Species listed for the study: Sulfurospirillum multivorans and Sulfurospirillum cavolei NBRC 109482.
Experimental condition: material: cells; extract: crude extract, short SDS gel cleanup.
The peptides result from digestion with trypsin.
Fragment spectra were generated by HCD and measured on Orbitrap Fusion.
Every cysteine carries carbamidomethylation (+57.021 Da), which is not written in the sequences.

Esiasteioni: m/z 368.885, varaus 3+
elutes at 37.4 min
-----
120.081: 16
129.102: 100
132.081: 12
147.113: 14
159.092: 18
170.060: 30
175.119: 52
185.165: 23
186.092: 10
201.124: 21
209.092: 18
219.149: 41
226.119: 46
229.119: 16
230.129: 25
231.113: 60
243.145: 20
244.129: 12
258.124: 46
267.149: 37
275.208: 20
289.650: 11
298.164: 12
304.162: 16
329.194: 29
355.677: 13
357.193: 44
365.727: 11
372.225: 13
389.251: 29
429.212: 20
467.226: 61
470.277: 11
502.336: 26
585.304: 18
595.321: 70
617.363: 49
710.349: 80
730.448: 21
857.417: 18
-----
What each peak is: 147.113 (y1 +K), 275.208 (y2 +K), 389.251 (y3 +N), 502.336 (y4 +L), 617.363 (y5 +D), 730.448 (y6 +L), 365.727 (y6++), 129.102 (y1-H2O), 372.225 (y3-NH3), 258.124 (b2-H2O), 357.193 (b3-H2O), 470.277 (b4-H2O), 585.304 (b5-H2O), 120.081 (imm(F))
Shortlist:
- QFVLDLNKK - near certain, 99%
PTMs: none
Matched intensity: 35%
Bonds covered: 6 of 8
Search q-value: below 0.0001
Observed mass: 1103.633 Da
Order not fixed by the main ion series: Q1-V3
Further peaks fit a co-eluting peptide: VFFDKYER (3+, m/z 368.52): 175.119 (y1), 304.162 (y2), 467.226 (y3), 595.321 (y4), 710.349 (y5), 857.417 (y6)